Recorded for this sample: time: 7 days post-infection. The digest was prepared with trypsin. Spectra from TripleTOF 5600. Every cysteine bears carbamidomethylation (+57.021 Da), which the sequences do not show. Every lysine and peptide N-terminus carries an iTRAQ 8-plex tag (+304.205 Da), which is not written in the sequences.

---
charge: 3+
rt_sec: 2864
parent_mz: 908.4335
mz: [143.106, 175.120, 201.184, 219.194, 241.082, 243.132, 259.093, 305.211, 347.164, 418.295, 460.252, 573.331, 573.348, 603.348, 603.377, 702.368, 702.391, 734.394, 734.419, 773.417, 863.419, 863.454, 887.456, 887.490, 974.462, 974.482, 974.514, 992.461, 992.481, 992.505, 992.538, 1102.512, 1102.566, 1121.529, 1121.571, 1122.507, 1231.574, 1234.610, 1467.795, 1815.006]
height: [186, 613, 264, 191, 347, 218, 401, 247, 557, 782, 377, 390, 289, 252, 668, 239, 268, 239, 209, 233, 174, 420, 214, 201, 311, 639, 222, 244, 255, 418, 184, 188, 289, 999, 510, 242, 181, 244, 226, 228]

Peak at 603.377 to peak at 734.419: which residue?
Subtraction gives 131.042, which matches the residue mass of methionine (M) (131.040).

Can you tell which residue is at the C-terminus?
Arginine (R).

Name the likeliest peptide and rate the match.
LGQMEEELEEEQSNAELLGDR
Match confidence: very high

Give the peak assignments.
175.12: y1, 241.08: EE-H2O internal, 243.13: EL internal, 259.09: EE internal, 305.21: intact tag, 347.16: y3, 418.30: b1, 460.25: y4, 573.33: y5, 603.38: b3, 702.37: y6, 734.42: b4, 773.42: y7, 863.45: b5, 887.46: y8, 974.48: y9, 992.51: b6, 1102.57: y10, 1121.53: b7, 1231.57: y11, 1234.61: b8

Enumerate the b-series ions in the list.
b1, b3, b4, b5, b6, b7 and b8.

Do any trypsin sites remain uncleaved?
Count: 0.

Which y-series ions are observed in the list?
y1, y3, y4, y5, y6, y7, y8, y9, y10 and y11.

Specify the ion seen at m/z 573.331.
The annotation at m/z 573.331 is y5, which stands for the last 5 residues (LLGDR), charge 1+.